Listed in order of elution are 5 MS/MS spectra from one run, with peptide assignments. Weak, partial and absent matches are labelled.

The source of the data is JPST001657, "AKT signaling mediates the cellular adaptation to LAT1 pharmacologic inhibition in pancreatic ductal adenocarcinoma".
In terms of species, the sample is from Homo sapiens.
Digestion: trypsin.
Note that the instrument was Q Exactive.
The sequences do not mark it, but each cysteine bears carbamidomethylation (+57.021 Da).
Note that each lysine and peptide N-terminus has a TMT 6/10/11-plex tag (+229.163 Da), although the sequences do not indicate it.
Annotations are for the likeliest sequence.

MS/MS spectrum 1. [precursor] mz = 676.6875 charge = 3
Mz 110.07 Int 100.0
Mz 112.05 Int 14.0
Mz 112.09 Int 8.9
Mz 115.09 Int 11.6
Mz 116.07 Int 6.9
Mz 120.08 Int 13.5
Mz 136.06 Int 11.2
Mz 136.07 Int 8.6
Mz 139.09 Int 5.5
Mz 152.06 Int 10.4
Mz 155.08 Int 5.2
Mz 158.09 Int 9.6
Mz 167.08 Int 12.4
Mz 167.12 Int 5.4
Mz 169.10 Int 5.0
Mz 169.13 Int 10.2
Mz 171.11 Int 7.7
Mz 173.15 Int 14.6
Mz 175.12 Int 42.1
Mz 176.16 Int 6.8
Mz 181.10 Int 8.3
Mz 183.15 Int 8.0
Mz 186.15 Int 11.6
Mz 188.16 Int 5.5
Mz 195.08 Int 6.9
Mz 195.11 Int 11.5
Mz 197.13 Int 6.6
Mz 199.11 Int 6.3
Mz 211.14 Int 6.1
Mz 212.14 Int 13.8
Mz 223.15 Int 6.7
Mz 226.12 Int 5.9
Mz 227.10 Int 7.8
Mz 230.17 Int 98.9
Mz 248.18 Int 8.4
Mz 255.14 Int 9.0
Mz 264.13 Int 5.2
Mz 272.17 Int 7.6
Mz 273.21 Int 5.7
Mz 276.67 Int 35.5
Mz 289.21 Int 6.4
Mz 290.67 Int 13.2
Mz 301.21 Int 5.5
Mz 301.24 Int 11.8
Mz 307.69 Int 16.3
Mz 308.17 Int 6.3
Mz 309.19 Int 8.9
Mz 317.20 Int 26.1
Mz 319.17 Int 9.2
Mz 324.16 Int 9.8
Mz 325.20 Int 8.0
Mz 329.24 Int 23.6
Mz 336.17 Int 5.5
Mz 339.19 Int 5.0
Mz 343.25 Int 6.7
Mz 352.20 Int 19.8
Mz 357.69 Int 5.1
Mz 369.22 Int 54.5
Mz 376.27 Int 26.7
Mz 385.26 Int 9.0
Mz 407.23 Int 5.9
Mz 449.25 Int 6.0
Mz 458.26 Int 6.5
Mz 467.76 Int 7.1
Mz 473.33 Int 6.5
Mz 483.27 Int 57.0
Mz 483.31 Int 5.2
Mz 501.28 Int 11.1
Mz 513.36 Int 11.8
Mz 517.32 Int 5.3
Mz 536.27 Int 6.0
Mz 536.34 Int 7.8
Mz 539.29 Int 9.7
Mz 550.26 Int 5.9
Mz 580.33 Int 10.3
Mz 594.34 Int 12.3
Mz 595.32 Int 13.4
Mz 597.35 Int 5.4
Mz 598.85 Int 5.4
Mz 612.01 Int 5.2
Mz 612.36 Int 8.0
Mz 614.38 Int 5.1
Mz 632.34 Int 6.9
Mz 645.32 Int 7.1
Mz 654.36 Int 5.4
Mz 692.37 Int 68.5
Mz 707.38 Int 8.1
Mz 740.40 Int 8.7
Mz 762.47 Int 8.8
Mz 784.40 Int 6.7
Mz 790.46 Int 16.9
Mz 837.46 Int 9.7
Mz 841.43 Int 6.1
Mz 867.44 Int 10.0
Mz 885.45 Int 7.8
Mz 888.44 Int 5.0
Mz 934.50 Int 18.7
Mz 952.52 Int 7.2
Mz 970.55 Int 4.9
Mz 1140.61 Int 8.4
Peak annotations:
175.12 y1
272.17 y2
369.22 y3
595.32 y5
692.37 y6
1140.61 y10
317.20 b1
888.44 b6
158.09 y1-NH3
255.14 y2-NH3
352.20 y3-NH3
483.27 b3-H3PO4
580.33 b4-H3PO4
790.46 b6-H3PO4
289.21 a1
324.16 PPE internal
336.17 PTH internal
449.25 LPTH internal
110.07 immonium H
112.09 immonium R-NH3
230.17 intact tag
Putative peptide: SPS(+79.97)PPLPTHIPPEPPR
ID confidence: 0.99
Cleavages seen: 7 of 15
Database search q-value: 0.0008
Source protein: Phosphatase and actin regulator 4 (PHACTR4, Q8IZ21)
Neutral mass: 2027.041 Da

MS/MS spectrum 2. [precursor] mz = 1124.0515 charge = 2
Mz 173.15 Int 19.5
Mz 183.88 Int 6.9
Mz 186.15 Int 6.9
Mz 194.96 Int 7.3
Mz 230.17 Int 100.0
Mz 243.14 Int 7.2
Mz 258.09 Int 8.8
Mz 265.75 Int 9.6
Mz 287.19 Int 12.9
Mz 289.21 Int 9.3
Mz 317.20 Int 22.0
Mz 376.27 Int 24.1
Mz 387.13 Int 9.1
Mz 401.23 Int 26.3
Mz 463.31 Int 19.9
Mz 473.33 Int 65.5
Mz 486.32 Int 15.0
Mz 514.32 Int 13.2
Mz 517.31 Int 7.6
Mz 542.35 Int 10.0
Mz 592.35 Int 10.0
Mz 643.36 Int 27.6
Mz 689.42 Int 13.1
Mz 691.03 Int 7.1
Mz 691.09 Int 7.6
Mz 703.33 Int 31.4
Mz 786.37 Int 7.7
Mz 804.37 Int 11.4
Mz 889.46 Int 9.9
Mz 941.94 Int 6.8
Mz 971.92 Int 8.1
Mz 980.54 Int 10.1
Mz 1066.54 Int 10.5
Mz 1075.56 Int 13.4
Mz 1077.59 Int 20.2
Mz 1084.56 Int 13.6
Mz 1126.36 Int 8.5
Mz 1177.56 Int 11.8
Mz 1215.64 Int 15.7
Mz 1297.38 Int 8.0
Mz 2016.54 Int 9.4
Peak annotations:
376.27 y1
473.33 y2
287.19 b1
401.23 b2
514.32 b3
643.36 b4
542.35 y3-H3PO4
689.42 y4-H3PO4
486.32 a3
230.17 intact tag
Putative peptide: GNIETTSEDGQVFS(+79.97)PK
ID confidence: 0.99
Cleavages seen: 6 of 15
Source protein: Zinc finger CCCH domain-containing protein 13 (ZC3H13, Q5T200)
Neutral mass: 2246.088 Da

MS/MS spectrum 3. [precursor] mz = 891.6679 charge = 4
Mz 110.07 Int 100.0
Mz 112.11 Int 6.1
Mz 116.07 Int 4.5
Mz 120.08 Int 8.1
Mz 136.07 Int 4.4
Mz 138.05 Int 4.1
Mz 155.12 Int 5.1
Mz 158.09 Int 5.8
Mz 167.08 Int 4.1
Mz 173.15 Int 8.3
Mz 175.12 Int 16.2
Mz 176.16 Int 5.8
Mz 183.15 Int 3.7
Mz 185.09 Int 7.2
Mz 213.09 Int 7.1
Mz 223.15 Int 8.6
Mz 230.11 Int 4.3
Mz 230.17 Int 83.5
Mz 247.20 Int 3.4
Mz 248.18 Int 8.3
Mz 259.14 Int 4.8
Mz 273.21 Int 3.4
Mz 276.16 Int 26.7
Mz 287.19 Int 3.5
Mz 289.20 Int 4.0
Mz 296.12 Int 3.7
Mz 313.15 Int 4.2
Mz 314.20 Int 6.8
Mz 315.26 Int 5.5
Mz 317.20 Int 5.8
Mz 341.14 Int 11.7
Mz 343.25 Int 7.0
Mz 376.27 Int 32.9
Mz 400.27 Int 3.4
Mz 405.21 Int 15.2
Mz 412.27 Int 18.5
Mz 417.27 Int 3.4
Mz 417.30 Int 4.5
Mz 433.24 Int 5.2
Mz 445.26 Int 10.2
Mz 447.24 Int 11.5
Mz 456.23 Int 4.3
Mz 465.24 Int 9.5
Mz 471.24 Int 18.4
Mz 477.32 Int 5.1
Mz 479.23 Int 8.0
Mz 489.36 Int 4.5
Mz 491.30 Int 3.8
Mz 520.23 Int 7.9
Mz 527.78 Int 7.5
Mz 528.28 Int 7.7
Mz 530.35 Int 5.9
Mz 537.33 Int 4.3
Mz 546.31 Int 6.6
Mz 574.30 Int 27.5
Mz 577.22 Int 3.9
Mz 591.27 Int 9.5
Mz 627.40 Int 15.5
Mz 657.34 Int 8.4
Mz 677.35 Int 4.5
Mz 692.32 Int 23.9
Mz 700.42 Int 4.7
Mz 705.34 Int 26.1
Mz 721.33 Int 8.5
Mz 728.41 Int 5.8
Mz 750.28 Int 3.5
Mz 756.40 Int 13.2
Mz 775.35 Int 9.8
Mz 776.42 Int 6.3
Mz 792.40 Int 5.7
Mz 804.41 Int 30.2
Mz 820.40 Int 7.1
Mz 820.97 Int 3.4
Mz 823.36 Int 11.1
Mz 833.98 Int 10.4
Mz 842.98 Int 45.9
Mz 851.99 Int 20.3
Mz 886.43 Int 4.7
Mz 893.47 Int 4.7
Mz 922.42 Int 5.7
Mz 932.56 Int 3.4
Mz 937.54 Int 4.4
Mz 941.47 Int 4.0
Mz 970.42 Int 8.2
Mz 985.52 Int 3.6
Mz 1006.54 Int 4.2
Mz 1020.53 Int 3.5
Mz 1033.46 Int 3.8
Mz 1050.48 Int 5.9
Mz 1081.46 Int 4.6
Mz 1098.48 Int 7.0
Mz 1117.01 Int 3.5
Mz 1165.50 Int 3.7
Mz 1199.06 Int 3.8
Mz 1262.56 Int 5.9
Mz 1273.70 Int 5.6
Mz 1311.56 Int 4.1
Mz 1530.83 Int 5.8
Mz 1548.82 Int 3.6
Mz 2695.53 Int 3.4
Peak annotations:
175.12 y1
276.16 y2
405.21 y3
520.23 y4
591.27 y5
692.32 y6
823.36 y7
970.42 y8
1098.48 y9
317.20 b1
445.26 b2
574.30 b3
721.33 b4
820.40 b5
479.23 b6^2
158.09 y1-NH3
259.14 y2-NH3
1081.46 y9-NH3
657.34 b4-CH4SO
756.40 b5-CH4SO
893.47 b6-CH4SO
289.20 a1
417.27 a2
546.31 a3
341.14 PDQ internal
700.42 VNKE internal
110.07 immonium H
120.08 immonium F
230.17 intact tag
Putative peptide: SQEM(+15.99)VHLVNKESSET(+79.97)PDQFMTADETR
ID confidence: 0.40
Alternative assignments: SQEMVHLVNKES(+79.97)SETP(+15.99)DQFMTADETR, 0.30; SQEM(+15.99)VHLVNKES(+79.97)SETPDQFMTADETR, 0.15; SQEM(+15.99)VHLVNKESS(+79.97)ETPDQFMTADETR, 0.15
Source protein: CD44 antigen (CD44, P16070)
Neutral mass: 3562.642 Da

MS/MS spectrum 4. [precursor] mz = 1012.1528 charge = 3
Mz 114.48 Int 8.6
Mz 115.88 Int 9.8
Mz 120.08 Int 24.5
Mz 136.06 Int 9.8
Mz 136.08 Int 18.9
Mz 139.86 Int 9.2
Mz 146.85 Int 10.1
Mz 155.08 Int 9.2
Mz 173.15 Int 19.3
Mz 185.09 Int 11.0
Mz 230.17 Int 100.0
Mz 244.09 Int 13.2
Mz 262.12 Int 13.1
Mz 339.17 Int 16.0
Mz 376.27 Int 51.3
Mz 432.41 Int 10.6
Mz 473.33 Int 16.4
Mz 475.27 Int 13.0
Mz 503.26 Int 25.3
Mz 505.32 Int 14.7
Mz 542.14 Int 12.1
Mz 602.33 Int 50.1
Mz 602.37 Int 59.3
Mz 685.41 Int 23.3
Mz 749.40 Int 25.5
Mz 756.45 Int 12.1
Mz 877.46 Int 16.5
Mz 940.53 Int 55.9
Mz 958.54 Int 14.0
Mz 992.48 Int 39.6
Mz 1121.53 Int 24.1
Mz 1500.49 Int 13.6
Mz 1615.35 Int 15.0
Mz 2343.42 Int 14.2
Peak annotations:
376.27 y1
505.32 y2
602.37 y3
503.26 b3
602.33 b4
749.40 b5
877.46 b6
992.48 b7
1121.53 b8
685.41 y4-H3PO4
756.45 y5-H3PO4
940.53 y7-H3PO4
475.27 a3
185.09 PS internal
244.09 QD internal
120.08 immonium F
230.17 intact tag
Putative peptide: DASVFQDESNM(+15.99)SVLDIPSAT(+79.97)PEK
ID confidence: 0.98
Cleavages seen: 9 of 22
Source protein: Transcription initiation factor TFIID subunit 1 (TAF1, P21675)
Neutral mass: 3033.437 Da

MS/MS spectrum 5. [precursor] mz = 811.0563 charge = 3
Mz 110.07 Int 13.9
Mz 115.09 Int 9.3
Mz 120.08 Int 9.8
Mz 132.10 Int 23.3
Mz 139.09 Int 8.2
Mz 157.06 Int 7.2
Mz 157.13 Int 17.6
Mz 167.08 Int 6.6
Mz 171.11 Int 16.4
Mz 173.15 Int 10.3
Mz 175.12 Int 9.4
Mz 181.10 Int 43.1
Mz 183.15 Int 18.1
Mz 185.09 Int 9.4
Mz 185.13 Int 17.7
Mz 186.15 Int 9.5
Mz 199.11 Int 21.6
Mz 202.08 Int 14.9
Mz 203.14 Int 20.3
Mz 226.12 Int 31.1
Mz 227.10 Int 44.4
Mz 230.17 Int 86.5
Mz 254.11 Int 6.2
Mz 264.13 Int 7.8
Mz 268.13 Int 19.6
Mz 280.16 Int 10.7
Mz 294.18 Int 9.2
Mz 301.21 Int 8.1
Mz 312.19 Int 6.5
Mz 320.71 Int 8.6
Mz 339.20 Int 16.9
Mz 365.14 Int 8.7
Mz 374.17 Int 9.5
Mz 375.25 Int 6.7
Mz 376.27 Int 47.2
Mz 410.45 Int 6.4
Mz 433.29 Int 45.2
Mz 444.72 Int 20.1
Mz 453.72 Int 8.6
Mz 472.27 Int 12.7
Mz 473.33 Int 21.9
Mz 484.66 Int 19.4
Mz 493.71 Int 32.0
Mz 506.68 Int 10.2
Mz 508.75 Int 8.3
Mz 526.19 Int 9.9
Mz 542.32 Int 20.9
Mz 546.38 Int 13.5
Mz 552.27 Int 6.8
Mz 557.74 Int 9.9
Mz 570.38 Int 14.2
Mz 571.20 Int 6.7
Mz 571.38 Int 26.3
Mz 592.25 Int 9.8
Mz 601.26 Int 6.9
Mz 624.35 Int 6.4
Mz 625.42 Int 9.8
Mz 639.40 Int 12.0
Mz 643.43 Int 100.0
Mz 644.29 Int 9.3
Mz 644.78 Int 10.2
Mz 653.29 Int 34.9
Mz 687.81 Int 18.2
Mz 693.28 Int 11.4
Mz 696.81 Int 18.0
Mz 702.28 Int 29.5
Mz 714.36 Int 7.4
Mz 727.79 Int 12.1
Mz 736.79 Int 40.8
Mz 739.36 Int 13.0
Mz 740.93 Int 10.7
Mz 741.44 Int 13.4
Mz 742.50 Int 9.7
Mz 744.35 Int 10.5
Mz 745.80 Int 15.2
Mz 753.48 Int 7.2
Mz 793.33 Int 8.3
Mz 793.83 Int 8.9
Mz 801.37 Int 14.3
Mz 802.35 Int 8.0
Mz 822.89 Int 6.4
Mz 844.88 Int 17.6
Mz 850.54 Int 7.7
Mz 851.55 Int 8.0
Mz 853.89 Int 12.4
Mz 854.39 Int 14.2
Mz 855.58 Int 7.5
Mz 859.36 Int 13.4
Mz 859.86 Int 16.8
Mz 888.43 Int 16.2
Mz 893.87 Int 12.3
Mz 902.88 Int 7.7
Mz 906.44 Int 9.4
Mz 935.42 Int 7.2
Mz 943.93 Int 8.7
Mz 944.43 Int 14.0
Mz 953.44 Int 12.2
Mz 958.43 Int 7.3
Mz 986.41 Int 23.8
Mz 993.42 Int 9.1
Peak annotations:
132.10 y1
203.14 y2
986.41 b7
493.71 b7^2
557.74 b8^2
601.26 b9^2
702.28 b11^2
745.80 b12^2
802.35 b13^2
859.36 b14^2
902.88 b15^2
185.13 y2-H2O
542.32 b3-H2O
888.43 b7-H3PO4
444.72 b7-H3PO4^2
508.75 b8-H3PO4^2
552.27 b9-H3PO4^2
592.25 b9-H2O^2
653.29 b11-H3PO4^2
693.28 b11-H2O^2
696.81 b12-H3PO4^2
736.79 b12-H2O^2
793.33 b13-H2O^2
793.83 b13-NH3^2
853.89 b15-H3PO4^2
893.87 b15-H2O^2
294.18 PTL-H2O internal
312.19 PTL internal
230.17 intact tag
854.39 b15-H3PO4^2 13C
859.86 b14^2 13C
Putative peptide: RSSSS(+79.97)GDQSSDSLNSPTLLAL
ID confidence: 0.50
Alternative assignments: RSSS(+79.97)SGDQSSDSLNSPTLLAL, 0.25; RSS(+79.97)SSGDQSSDSLNSPTLLAL, 0.15; RS(+79.97)SSSGDQSSDSLNSPTLLAL, 0.10
Source protein: Fos-related antigen 2 (FOSL2, P15408)
Neutral mass: 2430.147 Da